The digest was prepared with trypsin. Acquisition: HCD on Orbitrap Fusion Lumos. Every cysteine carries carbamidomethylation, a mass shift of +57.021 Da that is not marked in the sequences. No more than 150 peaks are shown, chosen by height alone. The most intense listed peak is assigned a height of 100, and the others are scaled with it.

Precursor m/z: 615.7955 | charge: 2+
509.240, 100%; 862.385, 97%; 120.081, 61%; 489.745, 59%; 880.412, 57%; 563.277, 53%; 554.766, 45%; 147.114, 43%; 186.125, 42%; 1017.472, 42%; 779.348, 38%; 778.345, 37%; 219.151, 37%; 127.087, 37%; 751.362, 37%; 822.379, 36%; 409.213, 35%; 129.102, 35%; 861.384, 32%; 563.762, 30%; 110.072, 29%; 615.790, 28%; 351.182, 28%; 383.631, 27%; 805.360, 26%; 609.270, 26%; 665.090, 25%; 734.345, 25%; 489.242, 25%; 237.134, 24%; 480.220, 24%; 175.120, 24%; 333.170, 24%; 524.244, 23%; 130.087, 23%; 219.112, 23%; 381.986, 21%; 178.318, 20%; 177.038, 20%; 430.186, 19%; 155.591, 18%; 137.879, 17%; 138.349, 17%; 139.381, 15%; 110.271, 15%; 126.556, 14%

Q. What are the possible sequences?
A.
* NVHEQVDFDK [99%]

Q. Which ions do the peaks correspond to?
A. 110.072 (imm(H)), 120.081 (imm(F)), 129.102 (y1-18), 130.087 (y1-17), 147.114 (y1), 186.125 (a2), 333.170 (b3-18), 351.182 (b3), 409.213 (y3), 480.220 (b4), 509.240 (y8^2), 524.244 (y4), 734.345 (y6-17), 751.362 (y6), 805.360 (b7-17), 822.379 (b7), 862.385 (y7-18), 880.412 (y7), 1017.472 (y8)

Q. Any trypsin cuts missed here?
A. The peptide contains none.